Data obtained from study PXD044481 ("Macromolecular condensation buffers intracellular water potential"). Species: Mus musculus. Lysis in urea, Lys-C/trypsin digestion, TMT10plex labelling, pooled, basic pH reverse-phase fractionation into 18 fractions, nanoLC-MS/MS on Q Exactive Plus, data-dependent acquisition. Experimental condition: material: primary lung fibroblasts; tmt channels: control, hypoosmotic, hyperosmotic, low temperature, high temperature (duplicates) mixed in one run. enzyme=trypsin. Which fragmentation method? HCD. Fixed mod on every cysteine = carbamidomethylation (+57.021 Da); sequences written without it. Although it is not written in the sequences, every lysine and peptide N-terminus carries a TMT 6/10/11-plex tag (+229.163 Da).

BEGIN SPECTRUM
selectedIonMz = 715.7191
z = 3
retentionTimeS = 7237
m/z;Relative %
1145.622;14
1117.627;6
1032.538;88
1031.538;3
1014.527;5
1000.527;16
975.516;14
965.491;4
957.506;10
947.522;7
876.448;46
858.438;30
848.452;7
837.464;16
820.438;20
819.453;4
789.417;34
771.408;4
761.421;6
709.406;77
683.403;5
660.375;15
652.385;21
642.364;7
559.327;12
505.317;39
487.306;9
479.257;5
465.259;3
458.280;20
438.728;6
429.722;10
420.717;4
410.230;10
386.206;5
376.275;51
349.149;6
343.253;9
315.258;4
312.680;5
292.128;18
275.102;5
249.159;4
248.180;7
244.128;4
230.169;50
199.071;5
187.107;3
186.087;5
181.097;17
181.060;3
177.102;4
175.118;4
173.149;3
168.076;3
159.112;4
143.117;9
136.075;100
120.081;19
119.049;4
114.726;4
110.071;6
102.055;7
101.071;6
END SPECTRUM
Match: LDTTESVGIYQGFEK
Certainty: 99%
Elemental formula: C91[13C]8H155N19[15N]2O31
Explained intensity: 86%
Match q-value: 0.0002
From protein: Protein kinase C delta type (Prkcd, P28867)
Residues: 302-316
Explained peaks:
imm(Y) 136.08
b8 1032.54
y4 709.41
y1 376.28
cleaved tag 230.17
b6 876.45
y2 505.32
b5 789.42
b6-H2O 858.44
y3 652.39
b2 458.28
y5-NH3 820.44
imm(F) 120.08
internal-YQ 292.13
y5 837.46
y6 1000.53
b4 660.38
b9 1145.62
b7 975.52
b3 559.33
b7-H2O 957.51
y5-H2O 2+ 410.23
b1 343.25
y2-H2O 487.31
imm(E) 102.06
a6 848.45
a7 947.52
b4-H2O 642.36
imm(Q) 101.07
internal-YQG 349.15
a9 1117.63
a5 761.42
b8-H2O 1014.53
internal-QG 186.09
y5-H2O 819.45
a1 315.26
b5-H2O 771.41
internal-SV-CO 159.11
internal-SVG 244.13
internal-SV 187.11